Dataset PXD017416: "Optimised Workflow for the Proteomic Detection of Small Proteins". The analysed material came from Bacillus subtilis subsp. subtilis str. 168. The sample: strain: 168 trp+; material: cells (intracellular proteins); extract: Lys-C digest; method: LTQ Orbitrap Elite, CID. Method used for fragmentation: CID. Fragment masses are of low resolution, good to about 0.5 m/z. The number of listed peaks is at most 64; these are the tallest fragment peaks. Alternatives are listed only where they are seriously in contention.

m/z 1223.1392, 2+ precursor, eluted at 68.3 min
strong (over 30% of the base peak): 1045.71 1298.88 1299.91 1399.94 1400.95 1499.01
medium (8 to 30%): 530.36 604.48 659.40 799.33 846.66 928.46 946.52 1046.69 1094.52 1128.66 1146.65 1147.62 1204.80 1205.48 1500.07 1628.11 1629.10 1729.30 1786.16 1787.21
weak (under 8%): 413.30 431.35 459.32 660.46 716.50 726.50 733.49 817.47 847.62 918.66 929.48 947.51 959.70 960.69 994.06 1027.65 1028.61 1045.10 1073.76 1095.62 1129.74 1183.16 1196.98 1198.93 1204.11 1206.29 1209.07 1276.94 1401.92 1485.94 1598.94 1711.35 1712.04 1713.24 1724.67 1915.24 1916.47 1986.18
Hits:
  [+27.9949]-LNGFAEGTEVTPELLLETGVISK | 80%
  anything else | 20%
Neutral mass: 2444.264 Da
Annotated peaks:
- y6, 604.48
- y7 +E, 733.49
- y8 +L, 846.66
- y9 +L, 959.70
- y12 +PEL, 1298.88
- y13 +T, 1399.94
- y14 +V, 1499.01
- y15 +E, 1628.11
- y17 +GT, 1786.16
- y18 +E, 1915.24
- y19 +A, 1986.18
- b6, 660.46
- b9 +GTE, 947.51
- y7-NH3, 716.50
- y16-NH3, 1712.04
- y8 iso1, 847.62
- y12 iso1, 1299.91
- y13 iso1, 1400.95
- y14 iso1, 1500.07
- y15 iso1, 1629.10
- y16-NH3 iso1, 1713.24
- y17 iso1, 1787.21